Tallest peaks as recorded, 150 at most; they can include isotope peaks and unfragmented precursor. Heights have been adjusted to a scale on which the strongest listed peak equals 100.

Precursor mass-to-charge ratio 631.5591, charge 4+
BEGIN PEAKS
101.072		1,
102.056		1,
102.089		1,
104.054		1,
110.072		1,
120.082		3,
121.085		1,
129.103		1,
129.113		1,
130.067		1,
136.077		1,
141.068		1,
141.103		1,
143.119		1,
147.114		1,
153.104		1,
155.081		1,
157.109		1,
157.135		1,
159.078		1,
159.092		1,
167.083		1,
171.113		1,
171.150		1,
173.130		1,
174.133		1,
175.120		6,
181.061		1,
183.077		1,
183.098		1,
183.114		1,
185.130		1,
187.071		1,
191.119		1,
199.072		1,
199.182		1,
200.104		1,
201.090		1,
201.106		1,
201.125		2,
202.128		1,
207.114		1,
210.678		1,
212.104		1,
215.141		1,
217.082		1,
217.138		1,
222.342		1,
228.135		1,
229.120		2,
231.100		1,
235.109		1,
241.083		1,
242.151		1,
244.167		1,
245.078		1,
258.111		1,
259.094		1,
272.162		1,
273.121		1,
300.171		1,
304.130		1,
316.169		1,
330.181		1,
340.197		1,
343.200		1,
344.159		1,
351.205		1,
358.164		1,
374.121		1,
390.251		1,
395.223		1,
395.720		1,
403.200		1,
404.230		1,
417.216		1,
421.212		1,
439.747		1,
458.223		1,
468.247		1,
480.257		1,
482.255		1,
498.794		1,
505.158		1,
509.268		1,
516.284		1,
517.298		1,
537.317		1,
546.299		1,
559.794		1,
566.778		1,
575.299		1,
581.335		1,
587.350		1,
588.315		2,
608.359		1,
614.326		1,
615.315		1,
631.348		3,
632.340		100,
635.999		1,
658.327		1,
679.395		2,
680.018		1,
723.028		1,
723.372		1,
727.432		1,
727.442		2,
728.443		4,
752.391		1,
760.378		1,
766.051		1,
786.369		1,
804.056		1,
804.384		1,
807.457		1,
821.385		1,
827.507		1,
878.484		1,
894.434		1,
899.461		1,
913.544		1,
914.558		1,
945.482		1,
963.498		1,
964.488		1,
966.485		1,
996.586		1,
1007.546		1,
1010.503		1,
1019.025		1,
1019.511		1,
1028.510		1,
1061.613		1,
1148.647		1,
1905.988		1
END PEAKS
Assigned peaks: 147.114 -> y1 +K | 390.251 -> y3 +SR | 537.317 -> y4 +F | 608.359 -> y5 +A | 679.395 -> y6 +A | 340.197 -> y6^2 | 807.457 -> y7 +Q | 404.230 -> y7^2 | 878.484 -> y8 +A | 439.747 -> y8^2 | 1007.546 -> y9 +E | 1905.988 -> y17 | 635.999 -> y17^3 | 1019.025 -> y18^2 +M | 804.056 -> y21^3 +DEE | 229.120 -> b2 +LD | 358.164 -> b3 +E | 129.103 -> y1-H2O | 395.223 -> y7-H2O^2 | 395.720 -> y7-NH3^2 | 559.794 -> y10-NH3^2 | 1010.503 -> y18-NH3^2 | 201.125 -> a2 | 374.121 -> DEE internal | 101.072 -> Imm-Q | 102.056 -> Imm-E | 104.054 -> Imm-M | 120.082 -> Imm-F | 129.113 -> Imm-R | 121.085 -> Imm-F+i | 202.128 -> a2+i | 804.384 -> y21^3+i
Ranking:
1. LDEEMSEIRGEVQEAQAAFSRK: high
Elemental formula: C105H171N31O39S; Calculated monoisotopic mass: 2522.2071 Da; Error: +0.1 ppm; Matched intensity: 12%; Backbone bonds with an ion: 13 of 21; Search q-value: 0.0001; Species: Bacillus subtilis; Neutral mass: 2522.207 Da; Stretches of unproven order: S6-Q13, S20-R21

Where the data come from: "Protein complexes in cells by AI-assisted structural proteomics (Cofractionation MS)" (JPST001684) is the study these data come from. The material is from Bacillus subtilis subsp. subtilis str. 168. Sample conditions: strain: 168. Digestion enzyme: trypsin. Data acquired on Q Exactive.